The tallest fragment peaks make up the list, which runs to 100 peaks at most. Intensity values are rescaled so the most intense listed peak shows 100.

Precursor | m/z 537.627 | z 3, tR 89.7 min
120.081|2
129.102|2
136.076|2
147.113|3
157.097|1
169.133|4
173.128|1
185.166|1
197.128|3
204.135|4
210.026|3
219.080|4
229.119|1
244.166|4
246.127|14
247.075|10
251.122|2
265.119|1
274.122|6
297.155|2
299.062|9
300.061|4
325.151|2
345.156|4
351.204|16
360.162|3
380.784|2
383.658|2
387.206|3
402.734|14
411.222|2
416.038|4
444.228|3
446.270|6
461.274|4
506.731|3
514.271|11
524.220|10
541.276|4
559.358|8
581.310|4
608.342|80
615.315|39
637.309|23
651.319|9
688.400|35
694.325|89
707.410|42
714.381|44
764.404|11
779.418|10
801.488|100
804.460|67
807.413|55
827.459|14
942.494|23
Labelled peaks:
147.113	y1+
461.274	y4+
608.342	y5+
707.410	y6+
804.460	y7+
402.734	y7++
524.220	b5+
637.309	b6+
694.325	b7+
807.413	b8+
129.102	y1-H2O+
444.228	b9-NH3++
779.418	a8+
169.133	int(PV-CO)
197.128	int(PV)
120.081	immonium F
Peptide: [+43.0058]-GGQTHLGLPVFNTVK (moderate, 75%); alternatively something else (very weak, 25%)
Neutral mass: 1609.859 Da

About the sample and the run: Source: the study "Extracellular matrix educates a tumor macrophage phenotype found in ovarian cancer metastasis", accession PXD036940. Species sampled: Homo sapiens. Sample details: clinical group: ovarian cancer metastasis; extract: ECM enrichment, urea solubilization, trypsin digest. The proteins underwent trypsin digestion. The instrument in this experiment was Q Exactive.